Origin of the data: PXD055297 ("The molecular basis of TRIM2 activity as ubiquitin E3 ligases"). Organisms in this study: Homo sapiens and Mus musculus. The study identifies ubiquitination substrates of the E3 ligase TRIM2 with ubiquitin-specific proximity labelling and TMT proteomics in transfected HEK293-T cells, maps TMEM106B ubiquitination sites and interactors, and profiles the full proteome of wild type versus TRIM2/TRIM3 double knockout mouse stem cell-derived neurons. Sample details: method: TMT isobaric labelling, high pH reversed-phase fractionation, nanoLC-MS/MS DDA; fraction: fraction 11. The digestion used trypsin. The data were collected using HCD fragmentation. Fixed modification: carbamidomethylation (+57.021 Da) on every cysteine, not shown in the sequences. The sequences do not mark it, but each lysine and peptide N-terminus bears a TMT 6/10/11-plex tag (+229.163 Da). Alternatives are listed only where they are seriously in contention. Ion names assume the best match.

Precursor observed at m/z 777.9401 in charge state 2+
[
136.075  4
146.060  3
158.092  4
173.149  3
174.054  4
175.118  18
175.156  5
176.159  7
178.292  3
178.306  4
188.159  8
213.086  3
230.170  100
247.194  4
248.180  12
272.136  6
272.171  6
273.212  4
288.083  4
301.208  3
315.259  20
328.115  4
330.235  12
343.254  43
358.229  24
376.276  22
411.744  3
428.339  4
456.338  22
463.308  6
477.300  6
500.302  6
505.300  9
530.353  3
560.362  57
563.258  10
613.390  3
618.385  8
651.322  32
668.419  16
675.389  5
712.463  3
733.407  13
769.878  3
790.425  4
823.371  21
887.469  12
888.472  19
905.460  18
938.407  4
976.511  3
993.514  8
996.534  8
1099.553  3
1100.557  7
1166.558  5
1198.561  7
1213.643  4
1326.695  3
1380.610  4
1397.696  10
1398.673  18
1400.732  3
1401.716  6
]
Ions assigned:
376.276,y1 +K
463.308,y2 +S
560.362,y3 +P
675.389,y4 +D
887.469,y6 +PD
1099.553,y8 +PD
343.254,b1 +I
456.338,b2 +L
668.419,b4 +PD
315.259,a1
428.339,a2
328.115,internal DPD
230.170,cleaved tag
Likeliest peptide: ILPDPDDPSK
Reliability: confident, 99%
Competing matches: none in contention
Molecular formula: C64[13C]8H117N13[15N]2O22 | Monoisotopic mass: 1553.8707 Da | Precursor error: -3.2 ppm | Neutral mass: 1553.866 Da